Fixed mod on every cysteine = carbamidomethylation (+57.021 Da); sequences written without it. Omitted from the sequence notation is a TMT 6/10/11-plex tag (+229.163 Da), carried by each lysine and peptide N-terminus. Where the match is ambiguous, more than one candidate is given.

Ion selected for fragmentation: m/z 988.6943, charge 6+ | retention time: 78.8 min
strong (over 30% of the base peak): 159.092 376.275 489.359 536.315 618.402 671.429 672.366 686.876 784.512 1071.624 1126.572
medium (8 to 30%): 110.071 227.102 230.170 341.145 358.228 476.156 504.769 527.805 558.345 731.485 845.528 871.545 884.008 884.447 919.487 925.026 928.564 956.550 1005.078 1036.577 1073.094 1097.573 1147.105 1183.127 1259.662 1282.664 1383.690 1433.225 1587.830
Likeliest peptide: QWQPDIEWAEQFSGAVMYPSKETAHWKPPPWNDVDILKEK
Match confidence: 0.60
Lower-ranked matches: nothing close
Observed mass: 5926.122 Da
Annotated peaks: 376.275 (y1), 956.550 (y12 2+), 1005.078 (y13 2+), 358.228 (b1), 672.366 (b3), 884.447 (b5), 1126.572 (b7), 1383.690 (b9), 341.145 (QPD internal), 110.071 (immonium H), 159.092 (immonium W), 230.170 (cleaved tag)

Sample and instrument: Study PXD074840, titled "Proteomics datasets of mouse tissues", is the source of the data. The sample was obtained from Mus musculus. Digested with trypsin. Measured on Orbitrap Exploris 240 (HCD).